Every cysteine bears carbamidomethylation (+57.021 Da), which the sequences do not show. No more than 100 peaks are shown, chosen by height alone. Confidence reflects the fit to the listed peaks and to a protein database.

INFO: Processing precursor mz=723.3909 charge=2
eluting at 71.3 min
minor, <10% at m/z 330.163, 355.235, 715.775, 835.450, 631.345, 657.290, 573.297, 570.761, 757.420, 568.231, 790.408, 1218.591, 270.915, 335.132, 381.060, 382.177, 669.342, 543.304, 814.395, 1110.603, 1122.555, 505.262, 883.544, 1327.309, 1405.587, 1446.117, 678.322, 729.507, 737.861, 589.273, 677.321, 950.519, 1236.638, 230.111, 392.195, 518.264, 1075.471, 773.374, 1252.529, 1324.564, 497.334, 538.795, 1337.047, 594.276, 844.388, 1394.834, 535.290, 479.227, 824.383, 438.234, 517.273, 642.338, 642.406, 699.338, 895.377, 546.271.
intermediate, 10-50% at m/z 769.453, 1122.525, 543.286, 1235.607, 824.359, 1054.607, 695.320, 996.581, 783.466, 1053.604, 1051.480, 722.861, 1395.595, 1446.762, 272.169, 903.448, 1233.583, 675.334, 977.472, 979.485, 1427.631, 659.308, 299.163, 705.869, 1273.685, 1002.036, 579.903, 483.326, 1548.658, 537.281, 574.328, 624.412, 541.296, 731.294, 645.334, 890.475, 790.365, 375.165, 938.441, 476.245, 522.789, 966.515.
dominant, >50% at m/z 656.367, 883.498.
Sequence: TAGYGINILGVDPR
Chance of being right: 99%
PTMs: none; Formula: C64H104N18O20; Calculated mass: 1444.7674 Da; Explained intensity: 29%; Bonds covered: 9 of 13; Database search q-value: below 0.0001; From protein: Complement component C9 (c9, A0A8C9X220); Protein positions: 149-162; Residues whose order the peaks leave open: T1-A2, G10-D12, P13-R14
Peak annotations:
- 656.367: y(6)
- 883.498: y(8)
- 769.453: y(7)
- 543.286: y(5)
- 996.581: y(9)
- 1053.604: y(10)
- 272.169: y(2)
- 659.308: b(7)-H2O
- 1273.685: y(12)
- 375.165: b(4)-H2O
- 790.408: b(8)
- 677.321: b(7)
- 230.111: b(3)
- 773.374: b(8)-NH3

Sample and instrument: The digestion used trypsin. Spectrometer: timsTOF Pro.